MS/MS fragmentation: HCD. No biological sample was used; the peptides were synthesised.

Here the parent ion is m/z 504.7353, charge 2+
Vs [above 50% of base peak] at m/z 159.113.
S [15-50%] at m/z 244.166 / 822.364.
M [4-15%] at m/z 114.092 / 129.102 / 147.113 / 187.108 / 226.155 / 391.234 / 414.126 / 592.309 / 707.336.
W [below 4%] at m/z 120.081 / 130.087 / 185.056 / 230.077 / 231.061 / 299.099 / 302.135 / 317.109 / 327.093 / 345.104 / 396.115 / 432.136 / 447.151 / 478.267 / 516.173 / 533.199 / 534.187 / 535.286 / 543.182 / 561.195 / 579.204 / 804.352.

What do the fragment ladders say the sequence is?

Given a precursor m/z of 504.7353 and a charge of 2+, the neutral mass equals 1007.456 Da.

y series from the C-terminal end, starting value H2O + H+ (19.018):
y1 147.113: +128.095 = K
y2 244.166: +97.053 = P
y3 391.234: +147.068 = F
y4 478.267: +87.033 = S
y5 535.286: +57.019 = G
y6 592.309: +57.023 = G
y7 707.336: +115.027 = D
y8 822.364: +115.028 = D
From the last y ion up to MH+: 186.10 = a gap that may be S + V (this step gives no order)

b series from the N-terminal end, starting value H+ (1.007):
b2 187.108: +186.101 = a gap that may be S + V (this step gives no order)
b3 302.135: +115.027 = D

What the steps support is [gap 186.101]DDGGSFPK; they leave the rest open.

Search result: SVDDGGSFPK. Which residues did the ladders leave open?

The gap of 186.101 is SV, calculated 186.100.
The whole peptide comes to 1007.456 Da, against 1007.456 measured.

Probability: 0.99
Labelled peaks:
| m/z | ion |
|---|---|
| 159.113 | a2 |
| 244.166 | y2 |
| 822.364 | y8 |
| 187.108 | b2 |
| 592.309 | y6 |
| 226.155 | y2-H2O |
| 391.234 | y3 |
| 707.336 | y7 |
| 147.113 | y1 |
| 129.102 | y1-H2O |
| 120.081 | imm. F |
| 345.104 | internal-DDGG |
| 804.352 | y8-H2O |
| 535.286 | y5 |
| 478.267 | y4 |
| 231.061 | internal-DD |
| 317.109 | internal-DGGS |
| 302.135 | b3 |
| 130.087 | y1-NH3 |
| 230.077 | internal-DGG |